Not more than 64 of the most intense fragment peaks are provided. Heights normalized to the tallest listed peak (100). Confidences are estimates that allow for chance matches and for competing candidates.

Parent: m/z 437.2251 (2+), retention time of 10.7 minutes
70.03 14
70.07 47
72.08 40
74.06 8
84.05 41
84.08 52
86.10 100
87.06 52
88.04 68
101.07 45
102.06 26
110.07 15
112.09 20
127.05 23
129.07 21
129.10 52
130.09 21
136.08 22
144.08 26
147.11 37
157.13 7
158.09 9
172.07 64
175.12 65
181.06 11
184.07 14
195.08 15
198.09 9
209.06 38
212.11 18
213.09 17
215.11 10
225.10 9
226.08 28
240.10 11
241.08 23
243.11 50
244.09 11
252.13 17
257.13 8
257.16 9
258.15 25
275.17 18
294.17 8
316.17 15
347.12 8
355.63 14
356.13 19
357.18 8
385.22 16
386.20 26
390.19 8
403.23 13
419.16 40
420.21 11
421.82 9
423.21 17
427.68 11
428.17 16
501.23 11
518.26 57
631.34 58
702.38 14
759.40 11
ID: NGALDQQK
Match confidence: confident, 99%
Elemental formula: C35H60N12O14
Precursor error: +0.5 ppm
Bonds covered: 7 of 7
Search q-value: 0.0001
Taxon: Homo sapiens
Order not shown by the fragments: none
Peak assignments: 84.05: immonium Q-17 | 84.08: immonium K-17 | 86.10: immonium L/I | 87.06: a1 | 88.04: immonium D | 101.07: immonium Q | 129.07: int(GA) | 129.10: y1-18 | 130.09: y1-17 | 144.08: a2 | 147.11: y1 | 172.07: b2 | 215.11: a3 | 225.10: b3-18 | 226.08: b3-17 | 243.11: b3 | 258.15: y2-17 | 275.17: y2 | 316.17: y5^2 | 357.18: int(LDQ) | 385.22: y3-18 | 386.20: y3-17 | 403.23: y3 | 501.23: y4-17 | 518.26: y4 | 631.34: y5 | 702.38: y6 | 759.40: y7

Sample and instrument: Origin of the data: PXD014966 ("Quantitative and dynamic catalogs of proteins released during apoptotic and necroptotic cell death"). The sample originates from Homo sapiens. The sample: time: 7 h; method: label-free. Proteins were subjected to digestion with trypsin. Precursor fragmentation: HCD.